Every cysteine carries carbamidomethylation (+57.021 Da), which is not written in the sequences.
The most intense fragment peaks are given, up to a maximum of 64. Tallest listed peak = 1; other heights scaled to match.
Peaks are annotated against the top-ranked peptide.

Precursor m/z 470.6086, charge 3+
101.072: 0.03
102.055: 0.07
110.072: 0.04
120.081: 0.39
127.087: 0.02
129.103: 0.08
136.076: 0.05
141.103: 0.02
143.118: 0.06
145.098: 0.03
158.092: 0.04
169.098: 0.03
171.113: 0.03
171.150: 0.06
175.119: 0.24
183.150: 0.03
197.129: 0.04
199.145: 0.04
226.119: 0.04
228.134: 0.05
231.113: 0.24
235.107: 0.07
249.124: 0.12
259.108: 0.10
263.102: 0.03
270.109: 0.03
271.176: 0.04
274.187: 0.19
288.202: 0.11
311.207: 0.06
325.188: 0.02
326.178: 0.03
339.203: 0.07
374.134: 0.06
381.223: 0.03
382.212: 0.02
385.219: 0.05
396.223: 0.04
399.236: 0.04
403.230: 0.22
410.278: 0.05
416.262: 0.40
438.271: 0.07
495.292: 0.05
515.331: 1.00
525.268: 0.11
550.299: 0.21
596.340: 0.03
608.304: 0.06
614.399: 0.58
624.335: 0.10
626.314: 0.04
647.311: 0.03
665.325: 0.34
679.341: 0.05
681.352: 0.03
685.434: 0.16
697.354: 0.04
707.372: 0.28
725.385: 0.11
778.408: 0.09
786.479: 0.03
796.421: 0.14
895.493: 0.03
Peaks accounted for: 101.072 Q immonium, 102.055 E immonium, 141.103 int PA-CO, 143.118 int GI-CO, 158.092 y1-NH3, 169.098 int PA, 171.113 int GI, 171.150 int VV-CO, 175.119 y1, 197.129 b2, 199.145 int VV, 226.119 int PAG, 228.134 int VQ, 271.176 y2-NH3, 288.202 y2, 325.188 b4, 339.203 int PAGI, 396.223 int PAGIG, 399.236 y3-NH3, 410.278 a5, 416.262 y3, 438.271 b5, 495.292 b6, 515.331 y4, 525.268 int PAGIGE, 596.340 a7, 614.399 y5, 624.335 b7, 685.434 y6, 707.372 b8-H2O, 725.385 b8, 778.408 b9-H2O, 786.479 y7, 796.421 b9, 895.493 b10
Candidate: VPAGIGETAVVQIR, 99%
Elemental formula: C62H108N18O19 | Monoisotopic mass: 1408.8038 Da | Share of listed intensity explained: 62% | Cleavages seen: 11 of 13 | Precursor neutral mass: 1408.804 Da

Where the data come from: Source species: Enterobacter cloacae. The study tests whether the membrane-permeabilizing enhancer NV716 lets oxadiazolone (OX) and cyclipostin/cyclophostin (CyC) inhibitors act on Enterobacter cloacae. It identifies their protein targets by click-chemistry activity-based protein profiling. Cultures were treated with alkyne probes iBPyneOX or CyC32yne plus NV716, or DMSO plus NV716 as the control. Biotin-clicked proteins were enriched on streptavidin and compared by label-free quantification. Sample conditions: strain: ATCC 23355; material: cell lysate; extract: streptavidin enrichment of click-labelled proteins. Cleavage enzyme: trypsin. Mass spectrometer: Q Exactive Plus. The peak lists were processed by MaxQuant, which moves fragments of known charge to their 1+ m/z.